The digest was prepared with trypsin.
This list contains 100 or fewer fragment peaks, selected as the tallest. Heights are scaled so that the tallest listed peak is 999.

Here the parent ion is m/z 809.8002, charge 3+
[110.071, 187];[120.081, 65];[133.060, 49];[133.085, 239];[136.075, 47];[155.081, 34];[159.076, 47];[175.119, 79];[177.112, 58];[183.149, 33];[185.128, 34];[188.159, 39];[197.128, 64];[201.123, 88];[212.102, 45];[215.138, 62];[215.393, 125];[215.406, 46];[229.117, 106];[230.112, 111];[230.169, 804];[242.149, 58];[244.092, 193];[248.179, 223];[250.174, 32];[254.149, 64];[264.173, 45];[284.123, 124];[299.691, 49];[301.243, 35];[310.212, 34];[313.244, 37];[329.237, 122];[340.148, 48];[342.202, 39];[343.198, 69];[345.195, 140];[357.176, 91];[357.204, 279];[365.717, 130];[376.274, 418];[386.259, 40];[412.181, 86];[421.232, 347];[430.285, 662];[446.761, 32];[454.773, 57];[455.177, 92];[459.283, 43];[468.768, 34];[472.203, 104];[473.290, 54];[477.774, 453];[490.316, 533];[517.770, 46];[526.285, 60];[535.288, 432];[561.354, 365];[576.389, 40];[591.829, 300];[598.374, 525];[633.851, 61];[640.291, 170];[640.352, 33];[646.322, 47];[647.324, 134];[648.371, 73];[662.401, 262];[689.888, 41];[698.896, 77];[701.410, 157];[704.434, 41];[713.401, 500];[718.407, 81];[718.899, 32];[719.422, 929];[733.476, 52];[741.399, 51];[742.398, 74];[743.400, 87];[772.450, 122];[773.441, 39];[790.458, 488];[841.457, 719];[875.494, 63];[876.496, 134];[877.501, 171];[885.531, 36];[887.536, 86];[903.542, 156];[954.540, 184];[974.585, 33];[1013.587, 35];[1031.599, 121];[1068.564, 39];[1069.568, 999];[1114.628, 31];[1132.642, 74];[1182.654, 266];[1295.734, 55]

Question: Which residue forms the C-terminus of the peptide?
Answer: K (lysine).

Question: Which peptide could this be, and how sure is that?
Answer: [TMT6plex]-VTPADQIDIITGALAGTANK[TMT6plex] (prob. 99%)

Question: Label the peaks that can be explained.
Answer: {"376.274": "y1", "490.316": "y2", "561.354": "y3", "662.401": "y4", "719.422": "y5", "790.458": "y6", "903.542": "y7", "974.585": "y8", "1031.599": "y9", "1132.642": "y10", "329.237": "b1", "430.285": "b2", "598.374": "b4", "713.401": "b5", "841.457": "b6", "954.540": "b7", "1069.568": "b8", "1182.654": "b9", "1295.734": "b10", "473.290": "y2-17", "701.410": "y5-18", "772.450": "y6-18", "885.531": "y7-18", "1013.587": "y9-18", "1114.628": "y10-18", "301.243": "a1", "159.076": "int. TG", "185.128": "int. AL", "197.128": "int. IT-18", "201.123": "int. ID-28", "212.102": "int. TGA-18", "215.138": "int. IT", "229.117": "int. ID", "230.112": "int. TGA", "242.149": "int. QI", "244.092": "int. DQ", "284.123": "int. PAD", "342.202": "int. IDI", "343.198": "int. ITGA", "357.176": "int. DQI", "412.181": "int. PADQ", "472.203": "int. DQID", "640.291": "int. PADQID", "230.169": "tag ion"}